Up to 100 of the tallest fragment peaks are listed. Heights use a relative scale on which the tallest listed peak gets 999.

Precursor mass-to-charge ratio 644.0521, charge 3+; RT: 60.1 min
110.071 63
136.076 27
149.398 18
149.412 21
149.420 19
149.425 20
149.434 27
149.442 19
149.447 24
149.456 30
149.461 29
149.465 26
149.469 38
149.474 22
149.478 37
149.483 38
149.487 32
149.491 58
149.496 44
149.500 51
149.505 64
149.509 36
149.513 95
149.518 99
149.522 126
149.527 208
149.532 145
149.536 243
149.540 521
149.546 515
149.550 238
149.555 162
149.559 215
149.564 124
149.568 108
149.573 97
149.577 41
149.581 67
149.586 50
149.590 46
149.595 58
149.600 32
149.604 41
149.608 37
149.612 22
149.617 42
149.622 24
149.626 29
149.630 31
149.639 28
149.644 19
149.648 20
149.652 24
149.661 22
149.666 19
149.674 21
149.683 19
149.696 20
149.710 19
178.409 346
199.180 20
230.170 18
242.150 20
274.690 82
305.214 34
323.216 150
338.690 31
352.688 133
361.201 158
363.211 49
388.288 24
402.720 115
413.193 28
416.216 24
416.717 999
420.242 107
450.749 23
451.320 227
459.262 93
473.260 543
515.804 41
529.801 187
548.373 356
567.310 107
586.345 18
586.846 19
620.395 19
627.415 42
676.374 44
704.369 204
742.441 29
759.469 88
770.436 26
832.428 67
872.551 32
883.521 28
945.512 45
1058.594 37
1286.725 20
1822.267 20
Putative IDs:
1. (+304.21)-DFHQLLLNPPK(+304.21) [confident]
Modifications: a TMTpro tag on the N-terminus and a TMTpro tag on K11
Chemical formula: C78[13C]14H146N18[15N]4O22
Error: +0.6 ppm
Protein match: Serine/threonine-protein phosphatase 6 regulatory subunit 2 (PPP6R2, O75170)
Protein positions: 314-324
Assigned peaks: imm. H at 110.071, y2++ at 274.690, whole tag at 305.214, y3++ at 323.216, b3++ at 352.688, int. FHQ at 413.193, b4++ at 416.717, b1 at 420.242, y1 at 451.320, b5++ at 473.260, b6++ at 529.801, y2 at 548.373, b2 at 567.310, b7++ at 586.345, b7++ M+1 at 586.846, y3-H2O at 627.415, a3 at 676.374, b3 at 704.369, y4-NH3 at 742.441, y4 at 759.469, b4 at 832.428, y5 at 872.551, b5 at 945.512, b6 at 1058.594

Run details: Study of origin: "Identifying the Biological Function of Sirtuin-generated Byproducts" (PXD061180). Biological source: Homo sapiens. Conditions of this sample: strain: HCT116; material: cell lysate; extract: soluble fraction after 48-58 °C heat gradient; multiplexed treatments: water control, O-acetyl-ADP-ribose, ADP-ribose, nicotinamide, NAD, AMP (1 mM each). Enzyme used for proteolysis: trypsin. The peptide ions were fragmented by HCD; the mass spectrometer was Orbitrap Fusion Lumos.